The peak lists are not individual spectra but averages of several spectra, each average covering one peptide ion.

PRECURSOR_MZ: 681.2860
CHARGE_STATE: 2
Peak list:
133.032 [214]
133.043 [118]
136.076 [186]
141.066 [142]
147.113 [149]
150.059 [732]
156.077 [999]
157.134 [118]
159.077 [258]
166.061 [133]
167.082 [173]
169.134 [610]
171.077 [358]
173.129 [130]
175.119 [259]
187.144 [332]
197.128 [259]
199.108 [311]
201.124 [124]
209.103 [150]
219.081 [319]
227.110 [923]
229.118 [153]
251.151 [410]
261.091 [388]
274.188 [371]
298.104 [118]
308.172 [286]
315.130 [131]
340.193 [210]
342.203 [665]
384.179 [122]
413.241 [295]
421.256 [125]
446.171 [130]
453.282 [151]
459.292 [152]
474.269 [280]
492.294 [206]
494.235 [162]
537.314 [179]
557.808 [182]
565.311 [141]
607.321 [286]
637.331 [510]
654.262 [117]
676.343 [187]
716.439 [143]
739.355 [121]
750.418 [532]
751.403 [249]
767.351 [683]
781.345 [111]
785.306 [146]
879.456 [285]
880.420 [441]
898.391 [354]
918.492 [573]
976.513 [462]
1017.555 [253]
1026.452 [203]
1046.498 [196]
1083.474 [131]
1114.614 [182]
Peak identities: 133.043 -> immonium C(cam); 150.059 -> y1; 251.151 -> b2; 261.091 -> y2-H2O; 308.172 -> b3; 315.130 -> internal QGE; 384.179 -> b7^2; 421.256 -> b4; 446.171 -> y4-H2O; 492.294 -> b5; 607.321 -> b6; 739.355 -> a7; 767.351 -> b7; 898.391 -> b8; 1026.452 -> b9; 1083.474 -> b10
Call: IHGLADC(+57.02)MQGEM
Estimated probability: 99%
Modifications: carbamidomethylation on C7
Molecular formula: C54H88N16O19S3
Theoretical neutral mass: 1360.5574 Da
Intensity explained: 25%

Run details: The biological material was derived from Escherichia coli. Fragmentation mode: HCD.